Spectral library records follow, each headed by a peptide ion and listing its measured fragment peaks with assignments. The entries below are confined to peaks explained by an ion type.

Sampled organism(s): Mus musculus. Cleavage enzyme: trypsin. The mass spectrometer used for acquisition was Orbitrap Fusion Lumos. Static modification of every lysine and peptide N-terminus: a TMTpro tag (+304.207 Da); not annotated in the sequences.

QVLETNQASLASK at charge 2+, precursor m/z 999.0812
	305.21 [45] intact tag
	405.28 [25] a1
	433.27 [100] b1
	451.32 [54] y1
	504.35 [24] a2
	532.34 [66] b2
	538.35 [53] y2
	609.39 [48] y3
	645.43 [50] b3
	722.47 [40] y4
	774.47 [67] b4
	809.50 [27] y5
	880.55 [26] y6
	989.55 [15] b6
	1089.62 [15] a7
	1117.62 [23] b7
	1188.65 [19] b8
	1547.85 [16] y12-NH3
How sure: firm, 99%

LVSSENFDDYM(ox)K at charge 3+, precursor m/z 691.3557
	120.08 [51] F immonium
	136.07 [40] Y immonium
	199.07 [5] internal-SE-H2O
	217.08 [5] internal-SE
	226.08 [5] internal-EN-H2O
	234.12 [9] internal-NF-CO
	244.09 [4] internal-EN
	262.12 [5] internal-NF
	305.21 [22] intact tag
	331.12 [3] internal-SEN
	377.14 [3] internal-NFD
	378.13 [9] internal-FDD
	390.30 [13] a1
	418.30 [61] b1
	451.32 [100] y1
	489.37 [5] a2
	517.37 [71] b2
	534.36 [61] y2-CH4SO
	580.34 [3] y2-H2O
	586.39 [14] b3-H2O
	598.35 [59] y2
	604.40 [47] b3
	673.42 [26] b4-H2O
	697.42 [24] y3-CH4SO
	761.42 [20] y3
	792.48 [10] a5
	802.46 [13] b5-H2O
	812.45 [12] y4-CH4SO
	820.47 [49] b5
	876.44 [11] y4
	906.52 [7] a6
	916.50 [4] b6-H2O
	927.47 [16] y5-CH4SO
	934.51 [59] b6
	973.46 [3] y5-H2O
	991.47 [11] y5
	1053.59 [4] a7
	1074.54 [3] y6-CH4SO
	1081.58 [13] b7
	1196.61 [7] b8
	1294.61 [5] b9-NH3
	1311.64 [18] b9
How sure: firm, 99%

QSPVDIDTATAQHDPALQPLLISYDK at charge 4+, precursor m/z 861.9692
	110.07 [8] H immonium
	136.08 [6] Y immonium
	183.15 [43] internal-PL-CO
	201.12 [7] internal-IS
	211.14 [50] internal-PL
	242.15 [5] internal-LQ
	253.09 [10] internal-HD
	305.21 [15] intact tag
	312.15 [10] internal-PVD
	324.23 [27] internal-PLL
	339.20 [6] internal-LQP
	381.15 [4] internal-QHD
	410.24 [7] internal-PALQ
	433.27 [20] b1
	451.32 [66] y1
	520.30 [26] b2
	566.35 [78] y2
	716.43 [18] b4
	729.41 [54] y3
	813.44 [5] b5-H2O
	816.44 [100] y4
	831.45 [55] b5
	929.52 [41] y5
	944.53 [25] b6
	1042.61 [10] y6
	1059.56 [22] b7
	1160.61 [8] b8
	1213.64 [9] b9-H2O
	1231.64 [10] b9
	1252.74 [6] y8
	1332.70 [7] b10
	1531.79 [11] b12
	1668.85 [8] b13
	1765.87 [8] b14-H2O
	1783.88 [89] b14
	1880.92 [6] b15
	1933.94 [7] b16-H2O
	1951.96 [78] b16
	2037.06 [9] a17
	2065.05 [51] b17
	2165.10 [8] a18
	2193.11 [80] b18
How sure: firm, 99%

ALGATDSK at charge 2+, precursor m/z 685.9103
	305.21 [79] intact tag
	348.26 [22] a1
	376.25 [100] b1
	451.32 [40] y1
	461.34 [8] a2
	489.33 [40] b2
	538.35 [84] y2
	546.36 [27] b3
	589.40 [10] a4
	617.39 [42] b4
	653.38 [23] y3
	718.44 [15] b5
	754.43 [27] y4
	825.47 [18] y5
	833.47 [74] b6
	882.48 [47] y6
	920.50 [14] b7
	995.57 [46] y7
How sure: firm, 99%

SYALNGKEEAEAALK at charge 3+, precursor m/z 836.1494
	305.21 [36] intact tag
	392.24 [33] b1
	451.32 [100] y1
	527.31 [8] a2
	555.31 [21] b2
	564.40 [55] y2
	626.34 [43] b3
	635.44 [47] y3
	706.48 [45] y4
	739.43 [24] b4
	748.42 [8] internal-GKEE
	853.47 [26] b5
	884.50 [24] y11^2
	906.55 [28] y6
	1035.59 [24] y7
	1342.79 [18] b7
	1471.83 [19] b8
	1600.87 [33] b9
	1653.96 [30] y10
	1800.96 [32] b11
	1871.99 [37] b12
	1943.03 [43] b13
	1952.13 [12] y13
	2056.11 [24] b14
	2115.17 [11] y14
How sure: firm, 99%